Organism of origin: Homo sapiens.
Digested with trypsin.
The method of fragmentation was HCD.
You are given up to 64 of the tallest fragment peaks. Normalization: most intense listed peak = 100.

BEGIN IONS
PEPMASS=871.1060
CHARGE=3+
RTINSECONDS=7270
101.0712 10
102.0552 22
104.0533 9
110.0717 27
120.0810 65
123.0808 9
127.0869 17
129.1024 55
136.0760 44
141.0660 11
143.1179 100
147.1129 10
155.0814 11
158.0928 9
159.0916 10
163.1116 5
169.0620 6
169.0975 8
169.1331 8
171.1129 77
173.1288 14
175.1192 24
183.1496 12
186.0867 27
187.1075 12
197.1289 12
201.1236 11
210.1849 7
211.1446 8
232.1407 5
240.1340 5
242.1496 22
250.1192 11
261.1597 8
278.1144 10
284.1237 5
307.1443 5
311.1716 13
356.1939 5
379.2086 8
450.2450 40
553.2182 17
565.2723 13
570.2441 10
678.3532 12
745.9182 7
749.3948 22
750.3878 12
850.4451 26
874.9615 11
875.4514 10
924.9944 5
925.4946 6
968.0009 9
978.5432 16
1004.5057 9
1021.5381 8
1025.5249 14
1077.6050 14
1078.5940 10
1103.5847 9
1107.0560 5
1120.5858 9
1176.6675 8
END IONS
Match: (carb)-AVANYDSVEEGEKVVKTALDAFGR
Confidence: 98%
Other possibilities: n/a
Elemental formula: C113H179N31O40
Theoretical neutral mass: 2610.2926 Da
Intensity explained: 36%
Backbone bonds with an ion: 16 of 23
Source protein: Peroxisomal multifunctional enzyme type 2 (HSD17B4, P51659)
Location: 69-92
Organism: Homo sapiens
Precursor neutral mass: 2610.296 Da
Stretches of unproven order: A1-N4, S7-V8, G11-K13
Fragment assignments:
imm. F: 120.0810
imm. Y: 136.0760
y4: 450.2450
y8: 850.4451
y1: 175.1192
imm. E: 102.0552
y7: 749.3948
y9: 978.5432
y10: 1077.6050
y19(2+): 1025.5249
y5: 565.2723
y6: 678.3532
y16(2+): 874.9615
y1-NH3: 158.0928
y18(2+): 968.0009
y3: 379.2086
y11: 1176.6675
y14(2+): 745.9182
y2: 232.1407
y20(2+): 1107.0560